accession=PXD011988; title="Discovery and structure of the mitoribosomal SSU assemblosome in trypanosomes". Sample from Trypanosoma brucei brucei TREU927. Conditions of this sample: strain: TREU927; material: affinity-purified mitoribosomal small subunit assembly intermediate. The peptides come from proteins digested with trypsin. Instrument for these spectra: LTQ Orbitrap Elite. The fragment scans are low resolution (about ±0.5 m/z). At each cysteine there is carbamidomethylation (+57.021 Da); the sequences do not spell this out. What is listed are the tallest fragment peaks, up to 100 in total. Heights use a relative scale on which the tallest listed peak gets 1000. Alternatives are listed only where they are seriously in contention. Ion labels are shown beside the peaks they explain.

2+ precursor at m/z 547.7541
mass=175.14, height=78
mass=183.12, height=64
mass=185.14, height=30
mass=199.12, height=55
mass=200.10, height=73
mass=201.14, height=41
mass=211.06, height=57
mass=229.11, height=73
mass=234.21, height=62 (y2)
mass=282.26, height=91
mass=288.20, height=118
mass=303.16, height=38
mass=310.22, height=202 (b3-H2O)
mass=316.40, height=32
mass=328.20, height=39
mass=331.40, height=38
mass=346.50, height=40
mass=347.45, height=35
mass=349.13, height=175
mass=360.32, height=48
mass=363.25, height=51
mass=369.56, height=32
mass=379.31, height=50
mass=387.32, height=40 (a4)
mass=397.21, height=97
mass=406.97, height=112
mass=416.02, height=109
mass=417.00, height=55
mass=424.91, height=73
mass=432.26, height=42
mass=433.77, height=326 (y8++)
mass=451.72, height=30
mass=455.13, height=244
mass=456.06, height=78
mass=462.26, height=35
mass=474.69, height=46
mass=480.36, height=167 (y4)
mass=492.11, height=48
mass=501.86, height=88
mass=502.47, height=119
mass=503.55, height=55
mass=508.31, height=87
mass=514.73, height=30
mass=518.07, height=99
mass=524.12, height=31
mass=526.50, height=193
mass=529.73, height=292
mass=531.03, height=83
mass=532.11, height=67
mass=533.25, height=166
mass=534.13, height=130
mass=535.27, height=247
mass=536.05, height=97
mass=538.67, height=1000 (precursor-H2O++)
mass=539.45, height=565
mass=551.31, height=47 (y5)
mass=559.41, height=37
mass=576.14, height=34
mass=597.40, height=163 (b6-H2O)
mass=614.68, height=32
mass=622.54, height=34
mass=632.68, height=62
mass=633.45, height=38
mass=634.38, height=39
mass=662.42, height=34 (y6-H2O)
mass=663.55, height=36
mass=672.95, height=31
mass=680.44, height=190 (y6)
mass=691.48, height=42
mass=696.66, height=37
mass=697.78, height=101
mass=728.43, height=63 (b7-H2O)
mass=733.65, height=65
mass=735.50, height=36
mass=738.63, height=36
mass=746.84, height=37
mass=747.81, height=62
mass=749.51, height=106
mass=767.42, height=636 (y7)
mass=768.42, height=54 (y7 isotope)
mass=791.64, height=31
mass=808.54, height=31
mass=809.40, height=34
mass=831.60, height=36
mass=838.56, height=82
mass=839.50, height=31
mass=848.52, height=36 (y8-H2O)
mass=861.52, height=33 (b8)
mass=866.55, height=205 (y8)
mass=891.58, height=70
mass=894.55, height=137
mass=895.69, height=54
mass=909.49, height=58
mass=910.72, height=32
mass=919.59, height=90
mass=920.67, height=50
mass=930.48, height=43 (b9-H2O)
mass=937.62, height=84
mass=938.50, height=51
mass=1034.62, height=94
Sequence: EVVSEAMDSK - 0.99
Molecular formula: C44H75N11O19S; Calculated mass: 1093.4961 Da; Source protein: Ubiquinone biosynthesis protein (Tb07.5F10.890, Q57UL9); Taxon: Trypanosoma brucei; Order taken from the database: E1-V2, M7-D8, S9-K10